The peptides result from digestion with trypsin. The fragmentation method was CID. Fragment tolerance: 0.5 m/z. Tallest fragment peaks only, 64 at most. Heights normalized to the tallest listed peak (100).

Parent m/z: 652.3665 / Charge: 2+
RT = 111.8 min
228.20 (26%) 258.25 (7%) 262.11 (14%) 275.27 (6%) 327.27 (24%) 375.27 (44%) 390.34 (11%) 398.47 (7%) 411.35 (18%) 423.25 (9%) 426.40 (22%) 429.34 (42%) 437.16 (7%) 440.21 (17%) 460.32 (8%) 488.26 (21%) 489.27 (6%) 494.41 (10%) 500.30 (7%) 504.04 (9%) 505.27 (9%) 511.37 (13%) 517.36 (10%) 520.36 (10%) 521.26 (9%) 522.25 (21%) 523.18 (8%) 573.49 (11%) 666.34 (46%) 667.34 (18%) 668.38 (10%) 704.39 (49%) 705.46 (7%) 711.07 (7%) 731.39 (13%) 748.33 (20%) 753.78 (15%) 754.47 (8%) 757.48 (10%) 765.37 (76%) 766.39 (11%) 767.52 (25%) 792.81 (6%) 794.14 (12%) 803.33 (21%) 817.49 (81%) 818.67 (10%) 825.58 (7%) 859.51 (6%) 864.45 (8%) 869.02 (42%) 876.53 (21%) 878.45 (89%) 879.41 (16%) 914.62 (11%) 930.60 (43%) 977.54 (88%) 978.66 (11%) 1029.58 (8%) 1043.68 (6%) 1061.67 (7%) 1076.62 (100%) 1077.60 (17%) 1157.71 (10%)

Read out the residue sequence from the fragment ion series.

The precursor has m/z 652.3665 and charge 2+, which gives a neutral mass of 1302.718 Da.

From a start of water plus a proton (19.018), the y ions read from the C-terminal end:
y2 275.27: +256.25 = possibly K/Q + K/Q
y3 390.34: +115.07 = D
y5 666.34: +276.00 = a mass that would fit E + F, or E + M(+15.99), or L/I + Y
y6 765.37: +99.03 = V
y7 878.45: +113.08 = L/I
y8 977.54: +99.09 = V
y9 1076.62: +99.08 = V
Spacing between the final y ion and MH+: 227.11 = a mass that would fit A + R, or K/Q + V, or L/I + N

Take a proton (1.007) as the start and read the b series from the N-terminus:
b2 228.20: +227.19 = a mass that would fit A + R, or K/Q + V, or L/I + N
b3 327.27: +99.07 = V
b4 426.40: +99.13 = V
b? 767.52: +341.12 = an unread stretch
b? 914.62: +147.10 = F
b? 1029.58: +114.96 = D
b? 1157.71: +128.13 = K/Q
Gap from the last b ion to MH+ - H2O: 128.01 = K/Q

Across the two ladders, b 767.52 to the complement of y 666.34: 129.13 = E

So far the sequence reads [gap 227.19]VVLVEFD(K/Q)(K/Q), with masses in place of the unread parts. Any L could be I.

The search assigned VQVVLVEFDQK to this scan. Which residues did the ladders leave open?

227.19 Da is VQ, whose residues add up to 227.127.
The whole peptide comes to 1302.718 Da, against 1302.718 measured.

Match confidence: 0.99
Fragment ions: b2 = 228.20; y2-NH3 = 258.25; y2 = 275.27; b3 = 327.27; y3 = 390.34; b4 = 426.40; a5 = 511.37; y4-NH3 = 520.36; y5 = 666.34; y5+i = 667.34; y6 = 765.37; y6+i = 766.39; b7 = 767.52; y7 = 878.45; y7+i = 879.41; b8 = 914.62; y8 = 977.54; y8+i = 978.66; b9 = 1029.58; y9 = 1076.62; y9+i = 1077.60; b10 = 1157.71